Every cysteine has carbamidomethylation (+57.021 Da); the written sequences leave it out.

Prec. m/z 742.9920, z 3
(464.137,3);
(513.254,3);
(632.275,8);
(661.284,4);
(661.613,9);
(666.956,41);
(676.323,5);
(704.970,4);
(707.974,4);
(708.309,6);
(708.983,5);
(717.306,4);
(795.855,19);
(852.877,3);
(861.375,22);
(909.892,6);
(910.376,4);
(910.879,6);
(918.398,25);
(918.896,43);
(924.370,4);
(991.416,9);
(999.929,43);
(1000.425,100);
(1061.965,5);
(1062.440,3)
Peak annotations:
513.254  y4
632.275  y10 2+
795.855  y13 2+
861.375  y14 2+
918.398  y15 2+
999.929  y16 2+
666.956  y16 3+
909.892  y15-NH3 2+
991.416  y16-NH3 2+
918.896  y15 2+ isotope
1000.425  y16 2+ isotope
Top hit: N[+0.9840]IYNMNNVHDTAYYHNSR, probability 70%; alternatively NIYN[+0.9840]MNNVHDTAYYHNSR, probability 15%

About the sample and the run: Derived from Plasmodium falciparum 3D7. Sample conditions: material: schizonts (in human erythrocytes); extract: anti-HA immunoprecipitate, SDS-PAGE gel band; fraction: gel band J. Protein digestion was performed with trypsin. The instrument was Orbitrap Fusion Lumos, and the fragmentation method was CID.